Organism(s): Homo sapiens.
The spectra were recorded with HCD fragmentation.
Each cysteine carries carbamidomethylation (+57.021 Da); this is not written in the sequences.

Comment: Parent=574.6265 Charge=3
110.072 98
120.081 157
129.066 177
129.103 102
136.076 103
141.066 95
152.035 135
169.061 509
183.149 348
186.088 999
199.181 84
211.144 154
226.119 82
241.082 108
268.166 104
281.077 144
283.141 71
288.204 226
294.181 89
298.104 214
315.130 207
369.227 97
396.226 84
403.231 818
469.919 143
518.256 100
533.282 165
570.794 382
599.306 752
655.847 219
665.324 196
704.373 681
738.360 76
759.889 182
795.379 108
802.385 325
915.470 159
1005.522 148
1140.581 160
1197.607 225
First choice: GQEPLGPGALHFDLRD, almost certain, 99%
PTMs: none
Chemical formula: C76H116N22O24
Precursor error: +2.5 ppm
Matched intensity: 81%
Bond coverage: 10 of 15
Neutral mass: 1720.858 Da
Order not fixed by the main ion series: G1-Q2, P7-A9, L14-D16
Identified fragments: 403.231 (y3) | 518.256 (y4) | 665.324 (y5) | 802.385 (y6) | 915.470 (y7) | 1140.581 (y10) | 570.794 (y10²⁺) | 1197.607 (y11) | 599.306 (y11²⁺) | 655.847 (y12²⁺) | 704.373 (y13²⁺) | 469.919 (y13³⁺) | 186.088 (b2) | 315.130 (b3) | 759.889 (y14-H2O²⁺) | 169.061 (b2-NH3) | 298.104 (b3-NH3) | 129.066 (int(GA)) | 183.149 (int(PL-CO)) | 211.144 (int(PL)) | 226.119 (int(PGA)) | 268.166 (int(PLG)) | 283.141 (int(GPGA)) | 110.072 (immonium H) | 120.081 (immonium F)